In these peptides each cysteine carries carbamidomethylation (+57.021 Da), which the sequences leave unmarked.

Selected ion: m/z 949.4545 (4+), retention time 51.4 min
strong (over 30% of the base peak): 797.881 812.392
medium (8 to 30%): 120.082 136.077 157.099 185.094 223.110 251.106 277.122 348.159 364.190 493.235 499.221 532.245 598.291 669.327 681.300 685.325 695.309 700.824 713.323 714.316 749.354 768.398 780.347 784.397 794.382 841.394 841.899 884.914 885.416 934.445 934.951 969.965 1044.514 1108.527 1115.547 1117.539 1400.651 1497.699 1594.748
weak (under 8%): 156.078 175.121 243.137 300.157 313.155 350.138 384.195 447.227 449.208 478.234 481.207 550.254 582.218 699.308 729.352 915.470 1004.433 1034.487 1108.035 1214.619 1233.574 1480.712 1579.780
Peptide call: SYIEGYVPSQADVAVFEAVSSPPPADLCHALRWY
Certainty: 90%
Other candidates: -
Chemical formula: C174H252N42O52S; Calculated monoisotopic mass: 3793.8086 Da; Bond coverage: 8 of 33; From protein: Elongation factor 1-beta (EEF1B2, P24534); Protein positions: 23-56; Taxon: Homo sapiens; Precursor neutral mass: 3793.789 Da
Identified fragments: 251.11 b2 +SY, 364.19 b3 +I, 493.24 b4 +E, 550.25 b5 +G, 713.32 b6 +Y, 812.39 b7 +V, 1480.71 b14, 1579.78 b15 +V, 532.25 b5-H2O, 695.31 b6-H2O, 794.38 b7-H2O, 223.11 a2, 685.33 a6, 784.40 a7, 300.16 int IEG, 313.16 int PSQ, 348.16 int FEA, 350.14 int EGY, 384.20 int PSQA, 447.23 int YVPS, 449.21 int EGYV, 478.23 int PPPAD, 499.22 int PSQAD, 598.29 int PSQADV, 120.08 immonium F, 136.08 immonium Y

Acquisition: The biological source of the sample is Homo sapiens. Fragmentation mode: HCD.